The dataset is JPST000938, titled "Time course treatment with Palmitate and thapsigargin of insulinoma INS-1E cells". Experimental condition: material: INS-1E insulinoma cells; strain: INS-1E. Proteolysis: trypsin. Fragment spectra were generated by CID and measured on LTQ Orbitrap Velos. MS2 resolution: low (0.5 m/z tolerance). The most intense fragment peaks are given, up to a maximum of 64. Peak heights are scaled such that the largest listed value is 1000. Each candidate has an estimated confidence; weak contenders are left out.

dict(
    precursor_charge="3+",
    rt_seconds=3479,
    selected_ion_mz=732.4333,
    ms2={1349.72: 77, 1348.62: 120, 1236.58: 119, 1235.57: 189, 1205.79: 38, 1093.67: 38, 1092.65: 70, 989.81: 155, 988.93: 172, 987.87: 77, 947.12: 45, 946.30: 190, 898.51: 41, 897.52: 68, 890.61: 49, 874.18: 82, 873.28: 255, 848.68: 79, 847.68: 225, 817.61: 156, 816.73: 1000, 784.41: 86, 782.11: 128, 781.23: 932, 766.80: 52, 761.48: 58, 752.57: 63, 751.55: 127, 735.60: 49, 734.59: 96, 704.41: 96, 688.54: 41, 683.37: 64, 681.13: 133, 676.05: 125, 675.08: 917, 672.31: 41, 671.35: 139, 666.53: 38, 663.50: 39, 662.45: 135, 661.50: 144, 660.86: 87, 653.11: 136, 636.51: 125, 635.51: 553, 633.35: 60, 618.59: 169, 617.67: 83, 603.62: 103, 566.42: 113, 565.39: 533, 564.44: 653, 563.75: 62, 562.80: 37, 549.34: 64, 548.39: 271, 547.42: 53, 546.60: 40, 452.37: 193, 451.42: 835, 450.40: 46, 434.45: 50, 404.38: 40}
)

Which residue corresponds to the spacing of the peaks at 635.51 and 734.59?
A residue mass of 99.07, that of valine (V), matches the observed gap of 99.08.

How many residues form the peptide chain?
14 residues.

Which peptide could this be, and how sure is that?
[iTRAQ8plex]-FIPNTDDQIIVALK[iTRAQ8plex] (near certain)

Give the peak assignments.
y1 (451.42), y2 (564.44), b8++ (618.59), y3 (635.51), y3 isotope (636.51), b9++ (675.08), y4 (734.59), y4 isotope (735.60), b11++ (781.23), b12++ (816.73), y5 (847.68), y5 isotope (848.68), b13++ (873.28), b8 (1235.57), b8 isotope (1236.58), b9 (1348.62), b9 isotope (1349.72)